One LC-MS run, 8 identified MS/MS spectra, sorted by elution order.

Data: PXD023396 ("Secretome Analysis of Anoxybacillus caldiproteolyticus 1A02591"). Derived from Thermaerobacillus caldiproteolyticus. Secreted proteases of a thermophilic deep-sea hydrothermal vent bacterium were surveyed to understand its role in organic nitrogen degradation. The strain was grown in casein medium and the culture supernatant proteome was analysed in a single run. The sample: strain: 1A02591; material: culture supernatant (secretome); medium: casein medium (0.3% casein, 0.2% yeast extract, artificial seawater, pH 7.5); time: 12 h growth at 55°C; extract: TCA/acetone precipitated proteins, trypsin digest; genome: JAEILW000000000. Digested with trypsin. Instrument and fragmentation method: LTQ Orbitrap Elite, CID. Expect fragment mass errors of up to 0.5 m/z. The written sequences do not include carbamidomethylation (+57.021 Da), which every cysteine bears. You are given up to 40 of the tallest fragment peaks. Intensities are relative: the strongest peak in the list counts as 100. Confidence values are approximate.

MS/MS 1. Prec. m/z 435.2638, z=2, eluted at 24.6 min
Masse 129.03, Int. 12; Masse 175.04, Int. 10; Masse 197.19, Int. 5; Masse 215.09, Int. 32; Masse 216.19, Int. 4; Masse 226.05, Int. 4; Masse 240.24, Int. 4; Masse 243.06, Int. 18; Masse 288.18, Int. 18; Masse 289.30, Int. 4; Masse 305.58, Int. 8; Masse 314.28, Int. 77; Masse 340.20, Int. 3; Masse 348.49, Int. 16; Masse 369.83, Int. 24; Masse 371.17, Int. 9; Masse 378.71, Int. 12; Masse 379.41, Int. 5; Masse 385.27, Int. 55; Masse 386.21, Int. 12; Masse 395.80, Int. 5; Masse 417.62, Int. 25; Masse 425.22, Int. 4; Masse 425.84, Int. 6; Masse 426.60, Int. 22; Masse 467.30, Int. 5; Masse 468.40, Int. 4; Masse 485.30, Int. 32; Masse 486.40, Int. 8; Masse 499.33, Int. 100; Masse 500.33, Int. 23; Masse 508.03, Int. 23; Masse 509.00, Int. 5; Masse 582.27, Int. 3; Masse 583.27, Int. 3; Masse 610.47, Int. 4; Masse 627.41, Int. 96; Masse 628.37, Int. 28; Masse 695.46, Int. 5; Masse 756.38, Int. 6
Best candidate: LEKNPLR
ID confidence: secure
Precursor mass error: -0.0 ppm
Protein: Histidine--tRNA ligase (hisS, A0A7V9Z440)
Assigned peaks:
Masse 129.03, Int. 12 [n/a]; Masse 175.04, Int. 10 [y1]; Masse 197.19, Int. 5 [n/a]; Masse 215.09, Int. 32 [a2]; Masse 216.19, Int. 4 [n/a]; Masse 226.05, Int. 4 [b2-NH3]; Masse 240.24, Int. 4 [n/a]; Masse 243.06, Int. 18 [b2]; Masse 288.18, Int. 18 [y2]; Masse 289.30, Int. 4 [n/a]; Masse 305.58, Int. 8 [n/a]; Masse 314.28, Int. 77 [y5^2]; Masse 340.20, Int. 3 [n/a]; Masse 348.49, Int. 16 [b6^2]; Masse 369.83, Int. 24 [y6-H2O^2]; Masse 371.17, Int. 9 [b3]; Masse 378.71, Int. 12 [y6^2]; Masse 379.41, Int. 5 [n/a]; Masse 385.27, Int. 55 [y3]; Masse 386.21, Int. 12 [y3 isotope]; Masse 395.80, Int. 5 [n/a]; Masse 417.62, Int. 25 [n/a]; Masse 425.22, Int. 4 [n/a]; Masse 425.84, Int. 6 [n/a]; Masse 426.60, Int. 22 [n/a]; Masse 467.30, Int. 5 [b4-H2O]; Masse 468.40, Int. 4 [n/a]; Masse 485.30, Int. 32 [b4]; Masse 486.40, Int. 8 [b4 isotope]; Masse 499.33, Int. 100 [y4]; Masse 500.33, Int. 23 [y4 isotope]; Masse 508.03, Int. 23 [n/a]; Masse 509.00, Int. 5 [n/a]; Masse 582.27, Int. 3 [b5]; Masse 583.27, Int. 3 [n/a]; Masse 610.47, Int. 4 [n/a]; Masse 627.41, Int. 96 [y5]; Masse 628.37, Int. 28 [y5 isotope]; Masse 695.46, Int. 5 [b6]; Masse 756.38, Int. 6 [y6]

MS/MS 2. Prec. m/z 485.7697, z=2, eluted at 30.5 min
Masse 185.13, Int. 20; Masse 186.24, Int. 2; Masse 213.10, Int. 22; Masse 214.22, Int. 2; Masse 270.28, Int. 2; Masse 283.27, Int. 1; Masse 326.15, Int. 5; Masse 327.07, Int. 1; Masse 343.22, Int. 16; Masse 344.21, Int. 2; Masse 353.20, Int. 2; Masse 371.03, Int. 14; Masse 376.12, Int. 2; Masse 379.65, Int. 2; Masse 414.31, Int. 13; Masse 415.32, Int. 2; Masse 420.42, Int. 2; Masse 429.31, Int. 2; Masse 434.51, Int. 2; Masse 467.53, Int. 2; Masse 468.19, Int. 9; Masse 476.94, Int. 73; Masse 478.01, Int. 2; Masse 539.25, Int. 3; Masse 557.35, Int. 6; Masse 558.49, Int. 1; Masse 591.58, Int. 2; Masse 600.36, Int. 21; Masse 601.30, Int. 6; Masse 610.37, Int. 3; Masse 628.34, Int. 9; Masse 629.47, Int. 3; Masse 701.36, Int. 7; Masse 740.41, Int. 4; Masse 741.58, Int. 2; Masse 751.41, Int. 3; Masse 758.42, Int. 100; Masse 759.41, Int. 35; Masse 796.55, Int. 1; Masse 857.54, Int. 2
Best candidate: LVGTDAAPAR
ID confidence: secure
Precursor mass error: +0.5 ppm
Protein: Kynurenine formamidase (HNR31_000105, A0A7W0BWW4)
Assigned peaks:
Masse 185.13, Int. 20 [a2]; Masse 186.24, Int. 2 [n/a]; Masse 213.10, Int. 22 [b2]; Masse 214.22, Int. 2 [n/a]; Masse 270.28, Int. 2 [n/a]; Masse 283.27, Int. 1 [n/a]; Masse 326.15, Int. 5 [y3-NH3]; Masse 327.07, Int. 1 [n/a]; Masse 343.22, Int. 16 [y3]; Masse 344.21, Int. 2 [n/a]; Masse 353.20, Int. 2 [b4-H2O]; Masse 371.03, Int. 14 [n/a]; Masse 376.12, Int. 2 [n/a]; Masse 379.65, Int. 2 [n/a]; Masse 414.31, Int. 13 [y4]; Masse 415.32, Int. 2 [y4 isotope]; Masse 420.42, Int. 2 [n/a]; Masse 429.31, Int. 2 [n/a]; Masse 434.51, Int. 2 [n/a]; Masse 467.53, Int. 2 [n/a]; Masse 468.19, Int. 9 [b5-H2O or y5-NH3]; Masse 476.94, Int. 73 [precursor-H2O^2]; Masse 478.01, Int. 2 [n/a]; Masse 539.25, Int. 3 [b6-H2O]; Masse 557.35, Int. 6 [b6]; Masse 558.49, Int. 1 [b6 isotope]; Masse 591.58, Int. 2 [n/a]; Masse 600.36, Int. 21 [y6]; Masse 601.30, Int. 6 [y6 isotope]; Masse 610.37, Int. 3 [b7-H2O]; Masse 628.34, Int. 9 [b7]; Masse 629.47, Int. 3 [b7 isotope]; Masse 701.36, Int. 7 [y7]; Masse 740.41, Int. 4 [y8-H2O]; Masse 741.58, Int. 2 [y8-H2O isotope]; Masse 751.41, Int. 3 [n/a]; Masse 758.42, Int. 100 [y8]; Masse 759.41, Int. 35 [y8 isotope]; Masse 796.55, Int. 1 [n/a]; Masse 857.54, Int. 2 [n/a]

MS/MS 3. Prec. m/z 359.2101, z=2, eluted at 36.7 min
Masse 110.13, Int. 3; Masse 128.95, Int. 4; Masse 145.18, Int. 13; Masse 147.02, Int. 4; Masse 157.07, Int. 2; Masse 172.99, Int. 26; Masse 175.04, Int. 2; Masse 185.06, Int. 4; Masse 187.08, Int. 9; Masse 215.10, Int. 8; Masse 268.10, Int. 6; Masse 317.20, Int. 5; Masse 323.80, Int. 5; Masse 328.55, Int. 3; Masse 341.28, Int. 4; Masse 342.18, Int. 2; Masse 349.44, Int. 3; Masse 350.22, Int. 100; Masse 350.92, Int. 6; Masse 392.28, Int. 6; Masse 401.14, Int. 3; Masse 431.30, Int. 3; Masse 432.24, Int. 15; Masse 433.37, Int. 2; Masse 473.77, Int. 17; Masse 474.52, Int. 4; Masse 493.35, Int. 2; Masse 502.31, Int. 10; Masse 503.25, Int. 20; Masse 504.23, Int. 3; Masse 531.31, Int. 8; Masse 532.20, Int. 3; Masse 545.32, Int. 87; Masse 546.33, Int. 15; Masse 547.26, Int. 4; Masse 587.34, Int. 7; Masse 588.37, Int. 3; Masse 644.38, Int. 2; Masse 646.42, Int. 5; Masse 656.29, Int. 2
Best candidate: ATIDGLK
ID confidence: secure
Precursor mass error: -1.7 ppm
Protein: Small ribosomal subunit protein uS5 (rpsE, A0A7W0C113)
Assigned peaks:
Masse 110.13, Int. 3 [n/a]; Masse 128.95, Int. 4 [n/a]; Masse 145.18, Int. 13 [a2]; Masse 147.02, Int. 4 [y1]; Masse 157.07, Int. 2 [n/a]; Masse 172.99, Int. 26 [b2]; Masse 175.04, Int. 2 [n/a]; Masse 185.06, Int. 4 [n/a]; Masse 187.08, Int. 9 [n/a]; Masse 215.10, Int. 8 [n/a]; Masse 268.10, Int. 6 [b3-H2O]; Masse 317.20, Int. 5 [y3]; Masse 323.80, Int. 5 [n/a]; Masse 328.55, Int. 3 [n/a]; Masse 341.28, Int. 4 [n/a]; Masse 342.18, Int. 2 [n/a]; Masse 349.44, Int. 3 [n/a]; Masse 350.22, Int. 100 [precursor-H2O^2]; Masse 350.92, Int. 6 [n/a]; Masse 392.28, Int. 6 [n/a]; Masse 401.14, Int. 3 [b4]; Masse 431.30, Int. 3 [n/a]; Masse 432.24, Int. 15 [y4]; Masse 433.37, Int. 2 [y4 isotope]; Masse 473.77, Int. 17 [n/a]; Masse 474.52, Int. 4 [n/a]; Masse 493.35, Int. 2 [n/a]; Masse 502.31, Int. 10 [n/a]; Masse 503.25, Int. 20 [n/a]; Masse 504.23, Int. 3 [n/a]; Masse 531.31, Int. 8 [n/a]; Masse 532.20, Int. 3 [n/a]; Masse 545.32, Int. 87 [y5]; Masse 546.33, Int. 15 [y5 isotope]; Masse 547.26, Int. 4 [n/a]; Masse 587.34, Int. 7 [n/a]; Masse 588.37, Int. 3 [n/a]; Masse 644.38, Int. 2 [n/a]; Masse 646.42, Int. 5 [y6]; Masse 656.29, Int. 2 [n/a]

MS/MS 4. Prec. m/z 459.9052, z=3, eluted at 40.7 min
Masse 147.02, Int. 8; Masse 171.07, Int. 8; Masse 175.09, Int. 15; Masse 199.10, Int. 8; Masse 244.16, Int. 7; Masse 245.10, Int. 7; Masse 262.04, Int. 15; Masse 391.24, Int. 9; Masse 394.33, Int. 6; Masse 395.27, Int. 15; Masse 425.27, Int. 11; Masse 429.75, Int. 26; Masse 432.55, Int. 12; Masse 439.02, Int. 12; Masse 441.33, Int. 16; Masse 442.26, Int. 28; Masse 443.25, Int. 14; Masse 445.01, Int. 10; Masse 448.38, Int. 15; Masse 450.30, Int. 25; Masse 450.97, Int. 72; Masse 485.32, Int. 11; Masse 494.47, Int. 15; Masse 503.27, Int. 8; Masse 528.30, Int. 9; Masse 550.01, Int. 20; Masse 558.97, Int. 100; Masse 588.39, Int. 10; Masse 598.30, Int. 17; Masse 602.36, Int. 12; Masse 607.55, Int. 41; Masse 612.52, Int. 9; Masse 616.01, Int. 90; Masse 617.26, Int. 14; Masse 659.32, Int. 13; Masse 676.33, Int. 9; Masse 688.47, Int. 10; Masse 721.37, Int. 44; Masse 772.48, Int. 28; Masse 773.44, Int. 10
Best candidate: FNEEAAKLDNVK
ID confidence: secure
Precursor mass error: +0.1 ppm
Protein: Thiol peroxidase (tpx, A0A7V9Z4D3)
Assigned peaks:
Masse 147.02, Int. 8 [y1]; Masse 171.07, Int. 8 [n/a]; Masse 175.09, Int. 15 [n/a]; Masse 199.10, Int. 8 [n/a]; Masse 244.16, Int. 7 [b2-H2O]; Masse 245.10, Int. 7 [b2-NH3]; Masse 262.04, Int. 15 [b2]; Masse 391.24, Int. 9 [b3]; Masse 394.33, Int. 6 [y7^2]; Masse 395.27, Int. 15 [n/a]; Masse 425.27, Int. 11 [n/a]; Masse 429.75, Int. 26 [y8^2]; Masse 432.55, Int. 12 [n/a]; Masse 439.02, Int. 12 [n/a]; Masse 441.33, Int. 16 [n/a]; Masse 442.26, Int. 28 [n/a]; Masse 443.25, Int. 14 [n/a]; Masse 445.01, Int. 10 [n/a]; Masse 448.38, Int. 15 [n/a]; Masse 450.30, Int. 25 [n/a]; Masse 450.97, Int. 72 [n/a]; Masse 485.32, Int. 11 [n/a]; Masse 494.47, Int. 15 [y9^2]; Masse 503.27, Int. 8 [b4-NH3]; Masse 528.30, Int. 9 [n/a]; Masse 550.01, Int. 20 [n/a]; Masse 558.97, Int. 100 [y10^2]; Masse 588.39, Int. 10 [y5]; Masse 598.30, Int. 17 [n/a]; Masse 602.36, Int. 12 [n/a]; Masse 607.55, Int. 41 [n/a]; Masse 612.52, Int. 9 [n/a]; Masse 616.01, Int. 90 [y11^2]; Masse 617.26, Int. 14 [n/a]; Masse 659.32, Int. 13 [n/a]; Masse 676.33, Int. 9 [n/a]; Masse 688.47, Int. 10 [n/a]; Masse 721.37, Int. 44 [n/a]; Masse 772.48, Int. 28 [n/a]; Masse 773.44, Int. 10 [n/a]

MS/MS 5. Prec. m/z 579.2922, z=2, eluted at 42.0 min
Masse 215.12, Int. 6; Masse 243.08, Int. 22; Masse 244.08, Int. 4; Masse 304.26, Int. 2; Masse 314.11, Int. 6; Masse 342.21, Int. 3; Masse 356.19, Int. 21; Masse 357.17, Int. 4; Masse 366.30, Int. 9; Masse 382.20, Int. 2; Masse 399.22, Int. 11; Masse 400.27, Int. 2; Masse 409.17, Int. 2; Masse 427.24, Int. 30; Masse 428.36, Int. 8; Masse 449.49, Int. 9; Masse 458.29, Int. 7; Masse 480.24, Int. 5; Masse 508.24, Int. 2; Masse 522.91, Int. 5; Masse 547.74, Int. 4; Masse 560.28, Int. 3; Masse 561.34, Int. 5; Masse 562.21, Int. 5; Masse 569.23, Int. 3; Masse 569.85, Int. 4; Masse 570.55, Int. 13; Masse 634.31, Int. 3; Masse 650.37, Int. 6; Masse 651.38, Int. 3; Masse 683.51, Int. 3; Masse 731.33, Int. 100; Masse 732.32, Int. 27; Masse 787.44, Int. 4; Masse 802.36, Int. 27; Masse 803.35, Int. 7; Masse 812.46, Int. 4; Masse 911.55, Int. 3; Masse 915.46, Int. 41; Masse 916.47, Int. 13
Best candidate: IELAPSNEER
ID confidence: secure
Precursor mass error: -2.2 ppm
Protein: Flavodoxin (HNR31_001519, A0A7W0BYA3)
Assigned peaks:
Masse 215.12, Int. 6 [a2]; Masse 243.08, Int. 22 [b2]; Masse 244.08, Int. 4 [n/a]; Masse 304.26, Int. 2 [y2]; Masse 314.11, Int. 6 [n/a]; Masse 342.21, Int. 3 [n/a]; Masse 356.19, Int. 21 [b3]; Masse 357.17, Int. 4 [b3 isotope]; Masse 366.30, Int. 9 [y6^2]; Masse 382.20, Int. 2 [n/a]; Masse 399.22, Int. 11 [a4]; Masse 400.27, Int. 2 [n/a]; Masse 409.17, Int. 2 [b4-H2O]; Masse 427.24, Int. 30 [b4]; Masse 428.36, Int. 8 [b4 isotope]; Masse 449.49, Int. 9 [y8-H2O^2]; Masse 458.29, Int. 7 [y8^2]; Masse 480.24, Int. 5 [n/a]; Masse 508.24, Int. 2 [n/a]; Masse 522.91, Int. 5 [y9^2]; Masse 547.74, Int. 4 [n/a]; Masse 560.28, Int. 3 [n/a]; Masse 561.34, Int. 5 [n/a]; Masse 562.21, Int. 5 [n/a]; Masse 569.23, Int. 3 [n/a]; Masse 569.85, Int. 4 [n/a]; Masse 570.55, Int. 13 [precursor-H2O^2]; Masse 634.31, Int. 3 [y5]; Masse 650.37, Int. 6 [n/a]; Masse 651.38, Int. 3 [n/a]; Masse 683.51, Int. 3 [n/a]; Masse 731.33, Int. 100 [y6]; Masse 732.32, Int. 27 [y6 isotope]; Masse 787.44, Int. 4 [n/a]; Masse 802.36, Int. 27 [y7]; Masse 803.35, Int. 7 [y7 isotope]; Masse 812.46, Int. 4 [n/a]; Masse 911.55, Int. 3 [n/a]; Masse 915.46, Int. 41 [y8]; Masse 916.47, Int. 13 [y8 isotope]

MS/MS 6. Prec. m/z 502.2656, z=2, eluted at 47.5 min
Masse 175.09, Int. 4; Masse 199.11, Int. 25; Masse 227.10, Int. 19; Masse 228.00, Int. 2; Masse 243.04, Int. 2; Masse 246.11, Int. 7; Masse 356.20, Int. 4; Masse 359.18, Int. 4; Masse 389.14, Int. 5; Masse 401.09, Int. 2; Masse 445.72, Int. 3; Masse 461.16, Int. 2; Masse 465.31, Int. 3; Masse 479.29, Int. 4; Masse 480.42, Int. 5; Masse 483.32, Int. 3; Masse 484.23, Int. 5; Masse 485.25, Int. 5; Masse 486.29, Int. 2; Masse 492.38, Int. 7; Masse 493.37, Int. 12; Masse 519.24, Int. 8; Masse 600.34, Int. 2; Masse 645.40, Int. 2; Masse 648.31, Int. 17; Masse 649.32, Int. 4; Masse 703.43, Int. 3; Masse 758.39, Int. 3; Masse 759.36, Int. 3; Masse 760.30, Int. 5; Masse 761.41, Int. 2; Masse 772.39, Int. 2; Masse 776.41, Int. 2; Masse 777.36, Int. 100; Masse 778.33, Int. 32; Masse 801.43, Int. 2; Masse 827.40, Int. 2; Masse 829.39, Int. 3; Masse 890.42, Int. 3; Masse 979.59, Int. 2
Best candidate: LIEECIAR
ID confidence: secure
Precursor mass error: -0.2 ppm
Protein: Inorganic pyrophosphatase (ppa, A0A7V9Z377)
Assigned peaks:
Masse 175.09, Int. 4 [y1]; Masse 199.11, Int. 25 [a2]; Masse 227.10, Int. 19 [b2]; Masse 228.00, Int. 2 [n/a]; Masse 243.04, Int. 2 [n/a]; Masse 246.11, Int. 7 [y2]; Masse 356.20, Int. 4 [b3]; Masse 359.18, Int. 4 [y3]; Masse 389.14, Int. 5 [y6^2]; Masse 401.09, Int. 2 [n/a]; Masse 445.72, Int. 3 [y7^2]; Masse 461.16, Int. 2 [n/a]; Masse 465.31, Int. 3 [n/a]; Masse 479.29, Int. 4 [n/a]; Masse 480.42, Int. 5 [n/a]; Masse 483.32, Int. 3 [n/a]; Masse 484.23, Int. 5 [n/a]; Masse 485.25, Int. 5 [b4]; Masse 486.29, Int. 2 [b4 isotope]; Masse 492.38, Int. 7 [n/a]; Masse 493.37, Int. 12 [precursor-H2O^2]; Masse 519.24, Int. 8 [y4]; Masse 600.34, Int. 2 [n/a]; Masse 645.40, Int. 2 [b5]; Masse 648.31, Int. 17 [y5]; Masse 649.32, Int. 4 [y5 isotope]; Masse 703.43, Int. 3 [n/a]; Masse 758.39, Int. 3 [b6]; Masse 759.36, Int. 3 [n/a]; Masse 760.30, Int. 5 [y6-NH3]; Masse 761.41, Int. 2 [y6-NH3 isotope]; Masse 772.39, Int. 2 [n/a]; Masse 776.41, Int. 2 [n/a]; Masse 777.36, Int. 100 [y6]; Masse 778.33, Int. 32 [y6 isotope]; Masse 801.43, Int. 2 [n/a]; Masse 827.40, Int. 2 [n/a]; Masse 829.39, Int. 3 [b7]; Masse 890.42, Int. 3 [y7]; Masse 979.59, Int. 2 [n/a]

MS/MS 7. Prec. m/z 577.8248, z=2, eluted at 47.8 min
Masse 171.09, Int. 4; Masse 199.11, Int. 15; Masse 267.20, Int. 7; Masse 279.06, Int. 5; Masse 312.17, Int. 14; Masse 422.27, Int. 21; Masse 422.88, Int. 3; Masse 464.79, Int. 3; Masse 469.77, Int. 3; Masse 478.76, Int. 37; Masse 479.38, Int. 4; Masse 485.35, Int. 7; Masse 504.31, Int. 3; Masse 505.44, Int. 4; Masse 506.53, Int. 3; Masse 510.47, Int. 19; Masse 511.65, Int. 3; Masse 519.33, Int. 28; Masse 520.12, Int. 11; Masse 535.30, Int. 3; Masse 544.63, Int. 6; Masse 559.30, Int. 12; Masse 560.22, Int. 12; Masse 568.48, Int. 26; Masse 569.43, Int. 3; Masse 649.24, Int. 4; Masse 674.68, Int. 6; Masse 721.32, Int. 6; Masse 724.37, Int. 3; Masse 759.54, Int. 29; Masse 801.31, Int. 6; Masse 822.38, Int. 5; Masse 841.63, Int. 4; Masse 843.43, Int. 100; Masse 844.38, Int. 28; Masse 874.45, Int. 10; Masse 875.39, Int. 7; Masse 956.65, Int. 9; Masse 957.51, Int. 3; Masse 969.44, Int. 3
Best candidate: VVIPSTPQDAK
ID confidence: probable
Precursor mass error: +0.7 ppm
Protein: Pyruvate dehydrogenase E1 component beta subunit (HNR31_002865, A0A7W0BZX4)
Assigned peaks:
Masse 171.09, Int. 4 [a2]; Masse 199.11, Int. 15 [b2]; Masse 267.20, Int. 7 [n/a]; Masse 279.06, Int. 5 [n/a]; Masse 312.17, Int. 14 [b3]; Masse 422.27, Int. 21 [y8^2]; Masse 422.88, Int. 3 [n/a]; Masse 464.79, Int. 3 [n/a]; Masse 469.77, Int. 3 [n/a]; Masse 478.76, Int. 37 [y9^2]; Masse 479.38, Int. 4 [n/a]; Masse 485.35, Int. 7 [n/a]; Masse 504.31, Int. 3 [n/a]; Masse 505.44, Int. 4 [n/a]; Masse 506.53, Int. 3 [n/a]; Masse 510.47, Int. 19 [n/a]; Masse 511.65, Int. 3 [n/a]; Masse 519.33, Int. 28 [y10-H2O^2]; Masse 520.12, Int. 11 [n/a]; Masse 535.30, Int. 3 [n/a]; Masse 544.63, Int. 6 [n/a]; Masse 559.30, Int. 12 [n/a]; Masse 560.22, Int. 12 [n/a]; Masse 568.48, Int. 26 [n/a]; Masse 569.43, Int. 3 [n/a]; Masse 649.24, Int. 4 [n/a]; Masse 674.68, Int. 6 [n/a]; Masse 721.32, Int. 6 [n/a]; Masse 724.37, Int. 3 [n/a]; Masse 759.54, Int. 29 [n/a]; Masse 801.31, Int. 6 [n/a]; Masse 822.38, Int. 5 [b8]; Masse 841.63, Int. 4 [n/a]; Masse 843.43, Int. 100 [y8]; Masse 844.38, Int. 28 [y8 isotope]; Masse 874.45, Int. 10 [n/a]; Masse 875.39, Int. 7 [n/a]; Masse 956.65, Int. 9 [y9]; Masse 957.51, Int. 3 [y9 isotope]; Masse 969.44, Int. 3 [n/a]

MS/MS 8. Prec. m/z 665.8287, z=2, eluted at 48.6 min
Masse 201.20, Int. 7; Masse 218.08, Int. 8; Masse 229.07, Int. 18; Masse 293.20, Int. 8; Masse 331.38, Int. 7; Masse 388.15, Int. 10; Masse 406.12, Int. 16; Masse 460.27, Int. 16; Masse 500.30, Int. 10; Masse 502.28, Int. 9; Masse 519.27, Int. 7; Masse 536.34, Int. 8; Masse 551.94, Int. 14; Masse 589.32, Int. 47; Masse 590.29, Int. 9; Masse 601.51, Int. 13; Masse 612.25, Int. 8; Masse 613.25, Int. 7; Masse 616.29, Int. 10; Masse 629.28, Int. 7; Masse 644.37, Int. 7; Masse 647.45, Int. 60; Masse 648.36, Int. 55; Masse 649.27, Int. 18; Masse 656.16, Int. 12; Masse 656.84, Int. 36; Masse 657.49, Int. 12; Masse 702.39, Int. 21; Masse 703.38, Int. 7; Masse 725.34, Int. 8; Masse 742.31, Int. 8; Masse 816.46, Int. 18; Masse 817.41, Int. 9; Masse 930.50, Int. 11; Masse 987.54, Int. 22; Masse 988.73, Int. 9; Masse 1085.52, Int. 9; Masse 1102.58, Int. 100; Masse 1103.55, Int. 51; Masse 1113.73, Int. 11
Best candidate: VEDGNNIEEIAK
ID confidence: secure
Precursor mass error: +1.2 ppm
Protein: Transketolase (HNR31_003258, A0A7V9Z9A5)
Assigned peaks:
Masse 201.20, Int. 7 [n/a]; Masse 218.08, Int. 8 [y2]; Masse 229.07, Int. 18 [b2]; Masse 293.20, Int. 8 [n/a]; Masse 331.38, Int. 7 [y3]; Masse 388.15, Int. 10 [n/a]; Masse 406.12, Int. 16 [n/a]; Masse 460.27, Int. 16 [y4]; Masse 500.30, Int. 10 [n/a]; Masse 502.28, Int. 9 [n/a]; Masse 519.27, Int. 7 [n/a]; Masse 536.34, Int. 8 [n/a]; Masse 551.94, Int. 14 [y10^2]; Masse 589.32, Int. 47 [y5]; Masse 590.29, Int. 9 [y5 isotope]; Masse 601.51, Int. 13 [n/a]; Masse 612.25, Int. 8 [b6-NH3]; Masse 613.25, Int. 7 [n/a]; Masse 616.29, Int. 10 [y11^2]; Masse 629.28, Int. 7 [b6]; Masse 644.37, Int. 7 [n/a]; Masse 647.45, Int. 60 [n/a]; Masse 648.36, Int. 55 [n/a]; Masse 649.27, Int. 18 [n/a]; Masse 656.16, Int. 12 [n/a]; Masse 656.84, Int. 36 [precursor-H2O^2]; Masse 657.49, Int. 12 [n/a]; Masse 702.39, Int. 21 [y6]; Masse 703.38, Int. 7 [y6 isotope]; Masse 725.34, Int. 8 [b7-NH3]; Masse 742.31, Int. 8 [b7]; Masse 816.46, Int. 18 [y7]; Masse 817.41, Int. 9 [y7 isotope]; Masse 930.50, Int. 11 [y8]; Masse 987.54, Int. 22 [y9]; Masse 988.73, Int. 9 [y9 isotope]; Masse 1085.52, Int. 9 [y10-NH3 or a10]; Masse 1102.58, Int. 100 [y10]; Masse 1103.55, Int. 51 [y10 isotope]; Masse 1113.73, Int. 11 [n/a]